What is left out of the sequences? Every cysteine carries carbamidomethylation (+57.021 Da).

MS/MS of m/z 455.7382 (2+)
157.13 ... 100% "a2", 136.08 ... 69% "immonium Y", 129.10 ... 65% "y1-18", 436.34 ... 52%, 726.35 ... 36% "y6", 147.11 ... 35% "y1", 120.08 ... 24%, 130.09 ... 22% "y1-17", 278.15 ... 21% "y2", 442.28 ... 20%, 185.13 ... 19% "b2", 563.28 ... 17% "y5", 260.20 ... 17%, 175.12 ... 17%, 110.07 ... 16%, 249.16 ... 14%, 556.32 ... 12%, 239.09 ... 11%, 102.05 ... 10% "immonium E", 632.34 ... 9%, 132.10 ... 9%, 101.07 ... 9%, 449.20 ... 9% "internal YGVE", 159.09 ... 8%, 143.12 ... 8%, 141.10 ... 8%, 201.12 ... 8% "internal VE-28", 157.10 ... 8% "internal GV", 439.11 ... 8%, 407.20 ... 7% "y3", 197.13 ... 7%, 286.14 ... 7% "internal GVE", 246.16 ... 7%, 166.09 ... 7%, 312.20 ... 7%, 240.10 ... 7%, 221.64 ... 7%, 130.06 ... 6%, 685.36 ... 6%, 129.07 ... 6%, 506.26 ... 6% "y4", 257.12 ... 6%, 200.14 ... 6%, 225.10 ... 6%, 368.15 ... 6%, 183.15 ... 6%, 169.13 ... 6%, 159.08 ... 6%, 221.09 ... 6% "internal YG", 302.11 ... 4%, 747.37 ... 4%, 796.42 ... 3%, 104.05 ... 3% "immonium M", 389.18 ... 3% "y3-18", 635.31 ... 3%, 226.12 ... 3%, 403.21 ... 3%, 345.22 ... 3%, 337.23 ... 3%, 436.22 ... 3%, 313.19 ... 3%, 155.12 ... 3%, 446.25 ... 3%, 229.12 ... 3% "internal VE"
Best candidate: AIYGVEMK
Reliability: 0.99
Precursor mass error: -1.3 ppm; Explained intensity: 54%; Bonds covered: 6 of 7; Precursor neutral mass: 909.462 Da; Stretches of unproven order: A1-I2

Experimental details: Digest: trypsin. Instrument: Q Exactive HF; fragmentation: HCD.